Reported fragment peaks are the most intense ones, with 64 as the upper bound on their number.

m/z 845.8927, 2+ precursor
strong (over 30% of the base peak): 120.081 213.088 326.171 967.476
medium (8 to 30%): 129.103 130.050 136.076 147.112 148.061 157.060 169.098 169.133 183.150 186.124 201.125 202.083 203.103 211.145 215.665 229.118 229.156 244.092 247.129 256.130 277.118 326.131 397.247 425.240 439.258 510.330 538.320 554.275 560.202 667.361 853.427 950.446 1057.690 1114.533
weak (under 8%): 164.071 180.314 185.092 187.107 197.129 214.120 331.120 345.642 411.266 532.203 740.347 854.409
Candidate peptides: {"IPDLVEGENFESNVE": "99%"}
PTMs: none; Calculated mass: 1689.7734 Da; Precursor error: -1.5 ppm; Intensity explained: 66%; Backbone bonds with an ion: 10 of 14; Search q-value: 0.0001; Observed mass: 1689.771 Da; Stretches of unproven order: I1-P2, G7-E8, E11-N13
Marked peaks:
mz,ion
148.061,y1
247.129,y2
211.145,b2
326.171,b3
439.258,b4
538.320,b5
667.361,b6
853.427,b8
967.476,b9
1114.533,b10
130.050,y1-18
229.118,y2-18
950.446,b9-17
183.150,a2
510.330,a5
185.092,internal-PD-28
186.124,internal-NV-28
202.083,internal-SN
213.088,internal-PD
214.120,internal-NV
244.092,internal-EN
277.118,internal-FE
425.240,internal-PDLV
120.081,F immonium

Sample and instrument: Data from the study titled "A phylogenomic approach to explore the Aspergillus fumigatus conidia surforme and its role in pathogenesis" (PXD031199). Recorded for this sample: material: conidial surface peptides (trypsin shaving); medium: potato dextrose agar. Digestion protease: trypsin. Measurements were performed with Q Exactive HF as the instrument.